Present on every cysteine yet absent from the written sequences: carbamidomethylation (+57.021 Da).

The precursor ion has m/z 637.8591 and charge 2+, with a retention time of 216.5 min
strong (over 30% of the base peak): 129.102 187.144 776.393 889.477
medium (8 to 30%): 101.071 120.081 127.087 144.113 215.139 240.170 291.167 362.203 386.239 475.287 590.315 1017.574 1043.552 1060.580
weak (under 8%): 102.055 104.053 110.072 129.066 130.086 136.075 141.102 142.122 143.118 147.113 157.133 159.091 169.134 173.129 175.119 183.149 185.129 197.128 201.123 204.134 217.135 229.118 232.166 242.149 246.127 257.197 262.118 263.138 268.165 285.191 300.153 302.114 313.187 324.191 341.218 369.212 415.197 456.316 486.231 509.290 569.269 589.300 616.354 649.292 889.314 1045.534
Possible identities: {"[Carbamyl]-TIKIWDLASGK": "80%", "TIK[Carbamyl]IWDLASGK": "20%"}
The site of the modification is ambiguous.
Protein match: Pleiotropic regulator 1 (PLRG1, O43660); Protein positions: 227-237; Organism: Homo sapiens
Ions assigned, assuming the first: y7 (776.393); y8 (889.477); y1-H2O (129.102); b3 (386.239); y3 (291.167); y6 (590.315); y5 (475.287); y9 (1017.574); y4 (362.203); y9^2 (509.290); y2 (204.134); W immonium (159.091); y1 (147.113); b3-NH3 (369.212); IWD internal (415.197); y1-NH3 (130.086); WDLA internal (486.231); DLA internal (300.153)

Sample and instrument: This sample is of Homo sapiens origin. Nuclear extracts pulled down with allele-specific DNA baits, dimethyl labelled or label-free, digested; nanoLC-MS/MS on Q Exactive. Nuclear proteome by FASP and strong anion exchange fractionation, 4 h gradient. Conditions of this sample: strain: LoVo. Proteolysis: trypsin. Ion dissociation was performed by HCD.